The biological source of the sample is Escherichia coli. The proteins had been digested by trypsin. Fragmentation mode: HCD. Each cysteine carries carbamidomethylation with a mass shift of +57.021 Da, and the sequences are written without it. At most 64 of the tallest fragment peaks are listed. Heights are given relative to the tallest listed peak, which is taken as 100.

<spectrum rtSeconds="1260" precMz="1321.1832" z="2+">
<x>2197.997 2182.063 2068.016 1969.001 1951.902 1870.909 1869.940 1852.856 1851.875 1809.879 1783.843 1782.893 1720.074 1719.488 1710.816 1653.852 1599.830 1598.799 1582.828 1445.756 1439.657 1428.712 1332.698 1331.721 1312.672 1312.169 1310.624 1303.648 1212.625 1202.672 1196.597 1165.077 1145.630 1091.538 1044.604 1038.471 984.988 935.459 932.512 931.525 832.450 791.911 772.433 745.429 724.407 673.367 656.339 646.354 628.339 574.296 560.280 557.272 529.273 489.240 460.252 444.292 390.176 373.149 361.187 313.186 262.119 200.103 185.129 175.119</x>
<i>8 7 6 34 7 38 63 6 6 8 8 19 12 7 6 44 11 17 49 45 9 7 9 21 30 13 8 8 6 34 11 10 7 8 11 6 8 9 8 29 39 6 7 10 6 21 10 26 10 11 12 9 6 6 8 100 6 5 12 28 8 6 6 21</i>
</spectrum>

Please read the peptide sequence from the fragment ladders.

For precursor m/z 1321.1832 and charge 2+: neutral mass 2640.352 Da.

y series (read from the C-terminus; start 19.018, water plus a proton):
y1 175.119: +156.101 = R
y(n) 444.292: +269.173 = a gap that may be L/I + R (this step gives no order)
y(n) 646.354: +202.062 = a gap that may be A + M, or D + S (this step gives no order)
y(n) 745.429: +99.075 = V
y(n) 832.450: +87.021 = S
y(n) 931.525: +99.075 = V
y(n) 1044.604: +113.079 = L/I
y(n) 1202.672: +158.068 = a gap that may be A + S, or G + T (this step gives no order)
y(n) 1331.721: +129.049 = E
y(n) 1445.756: +114.035 = N
y(n) 1582.828: +137.072 = H
y(n) 1653.852: +71.024 = A
y(n) 1782.893: +129.041 = E
y(n) 1869.940: +87.047 = S
y(n) 1969.001: +99.061 = V
Final y -> MH+: 672.36 = unidentified residues

b fragments, read from the N-terminus, starting with one proton (1.007):
b2 185.129: +184.122 = a gap that may be A + L/I (this step gives no order)
b3 313.186: +128.057 = Q
b4 460.252: +147.066 = F
b5 574.296: +114.044 = N
b6 673.367: +99.071 = V
b7 772.433: +99.066 = V
b(n) 1196.597: +424.164 = unidentified residues
b(n) 1310.624: +114.027 = N
b(n) 1710.816: +400.192 = unidentified residues
b(n) 1809.879: +99.063 = V

Putting the steps together: [gap 184.122]QFNVVSEAHNE[gap 158.068]LVSV[gap 202.062][gap 269.173]R. This is not a full sequence. Mass does not tell L from I, so L stands for either.

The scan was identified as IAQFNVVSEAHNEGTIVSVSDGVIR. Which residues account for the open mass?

Gap 184.122 -> IA (184.121)
Gap 158.068 -> GT (158.069)
Gap 202.062 -> SD (202.059)
Gap 269.173 -> GVI (269.174)
Peptide mass: 2640.351 Da (calculated).

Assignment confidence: firm, 99%
Interpreted peaks: 175.119 y1 | 185.129 b2 | 200.103 int AQ | 262.119 int FN | 313.186 b3 | 361.187 int FNV | 390.176 int QFN | 444.292 y4 | 460.252 b4 | 557.272 b5-NH3 | 574.296 b5 | 628.339 y6-H2O | 646.354 y6 | 656.339 b6-NH3 | 673.367 b6 | 745.429 y7 | 772.433 b7 | 791.911 y15 2+ | 832.450 y8 | 931.525 y9 | 935.459 y18 2+ | 984.988 y19 2+ | 1044.604 y10 | 1091.538 y21 2+ | 1145.630 y11 | 1165.077 y22 2+ | 1196.597 b11 | 1202.672 y12 | 1310.624 b12 | 1312.169 precursor-H2O 2+ | 1312.672 precursor-NH3 2+ | 1331.721 y13 | 1428.712 y14-NH3 | 1445.756 y14 | 1582.828 y15 | 1653.852 y16 | 1710.816 b16 | 1782.893 y17 | 1809.879 b17 | 1869.940 y18 | 1969.001 y19